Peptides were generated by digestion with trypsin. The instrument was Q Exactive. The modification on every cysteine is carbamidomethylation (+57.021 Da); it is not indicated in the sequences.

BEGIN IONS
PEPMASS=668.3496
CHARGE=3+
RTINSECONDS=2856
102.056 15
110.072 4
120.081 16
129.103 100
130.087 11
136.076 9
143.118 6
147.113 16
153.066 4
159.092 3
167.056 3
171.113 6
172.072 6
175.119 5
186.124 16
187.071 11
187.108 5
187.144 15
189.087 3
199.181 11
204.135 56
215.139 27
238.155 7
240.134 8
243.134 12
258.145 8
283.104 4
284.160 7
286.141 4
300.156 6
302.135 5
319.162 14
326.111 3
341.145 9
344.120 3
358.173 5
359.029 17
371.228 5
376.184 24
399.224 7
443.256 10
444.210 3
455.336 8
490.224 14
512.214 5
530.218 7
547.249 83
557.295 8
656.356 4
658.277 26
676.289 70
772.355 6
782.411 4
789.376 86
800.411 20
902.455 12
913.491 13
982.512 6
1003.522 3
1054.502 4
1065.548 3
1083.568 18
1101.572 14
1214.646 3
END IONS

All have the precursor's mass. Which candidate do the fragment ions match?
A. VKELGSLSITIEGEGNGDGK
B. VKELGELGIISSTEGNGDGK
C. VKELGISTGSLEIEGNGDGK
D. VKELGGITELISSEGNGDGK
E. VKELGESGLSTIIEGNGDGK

Best fit: E

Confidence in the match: 98%
Annotation: [(102.056, "Imm-E"), (129.103, "y1-H2O"), (130.087, "y1-NH3"), (143.118, "internal LG-CO"), (147.113, "y1"), (171.113, "internal LG"), (172.072, "internal GN"), (186.124, "y2-H2O"), (187.071, "internal GE"), (187.108, "y2-NH3"), (187.144, "internal TI-CO"), (189.087, "internal ST"), (204.135, "y2"), (215.139, "internal TI"), (240.134, "internal KE-H2O"), (243.134, "internal EL"), (258.145, "internal KE"), (300.156, "internal ELG"), (302.135, "y3-NH3"), (319.162, "y3"), (344.120, "internal GNGD"), (358.173, "y4-H2O"), (371.228, "internal KEL"), (376.184, "y4"), (490.224, "y5"), (530.218, "y6-NH3"), (547.249, "y6"), (656.356, "b6"), (658.277, "y7-H2O"), (676.289, "y7"), (772.355, "y8-NH3"), (782.411, "b8-H2O"), (789.376, "y8"), (800.411, "b8"), (902.455, "y9"), (913.491, "b9"), (982.512, "b10-H2O"), (1003.522, "y10"), (1083.568, "b11-H2O"), (1101.572, "b11"), (1214.646, "b12")]